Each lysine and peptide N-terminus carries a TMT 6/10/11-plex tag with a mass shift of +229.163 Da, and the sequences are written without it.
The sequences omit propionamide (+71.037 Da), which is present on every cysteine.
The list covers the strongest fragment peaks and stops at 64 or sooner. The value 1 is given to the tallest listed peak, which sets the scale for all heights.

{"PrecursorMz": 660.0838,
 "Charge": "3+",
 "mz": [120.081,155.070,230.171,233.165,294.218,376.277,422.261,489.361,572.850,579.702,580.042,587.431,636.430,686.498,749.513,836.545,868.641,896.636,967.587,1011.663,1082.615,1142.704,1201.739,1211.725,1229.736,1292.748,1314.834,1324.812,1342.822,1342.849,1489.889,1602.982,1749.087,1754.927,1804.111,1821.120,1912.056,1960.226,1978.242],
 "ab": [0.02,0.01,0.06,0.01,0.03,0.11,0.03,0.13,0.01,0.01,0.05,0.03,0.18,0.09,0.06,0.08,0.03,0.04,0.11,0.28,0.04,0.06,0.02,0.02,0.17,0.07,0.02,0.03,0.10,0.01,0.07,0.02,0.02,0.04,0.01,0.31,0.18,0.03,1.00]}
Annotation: y1 +K = 376.277, y2 +L = 489.361, y3 +F = 636.430, y4 +L = 749.513, y5 +S = 836.545, y6 +M = 967.587, y7 +D = 1082.615, y9 +PL = 1292.748, b1 +K = 587.431, b1 2+ = 294.218, b2 +V = 686.498, b4 +PL = 896.636, b5 +D = 1011.663, b6 +M = 1142.704, b7 +S = 1229.736, b8 +L = 1342.822, b9 +F = 1489.889, b10 +L = 1602.982, b7-H2O = 1211.725, b8-H2O = 1324.812, a4 = 868.641, a7 = 1201.739, a8 = 1314.834, precursor = 1978.242, imm F = 120.081, cleaved tag = 230.171
Putative peptide: KVPLDMSLFLK [0.99]
Formula: C85[13C]12H163N16[15N]3O21S; Share of listed intensity explained: 80%; Backbone bonds with an ion: 9 of 10; Taxon: Mus musculus; Observed mass: 1977.230 Da; Stretches of unproven order: P3-L4

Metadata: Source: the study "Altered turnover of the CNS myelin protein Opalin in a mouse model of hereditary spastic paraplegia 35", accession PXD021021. Material from Mus musculus was analysed. Myelin purified from brain by sucrose gradient; acetone precipitation, DTT reduction, acrylamide alkylation, trypsin digestion, TMTsixplex labelling, OFFGEL fractionation (12 fractions), StageTip desalting; Easy-nLC C18 60 min gradient, Orbitrap Velos HCD top10. The sample: material: brain myelin; mixed conditions: wild type and FA2H knockout at 6, 13 and 17 months. Proteins were subjected to digestion with trypsin. Data acquired on LTQ Orbitrap Velos. Multiply charged fragments may be listed at their singly charged m/z, since the data were charge-deconvoluted.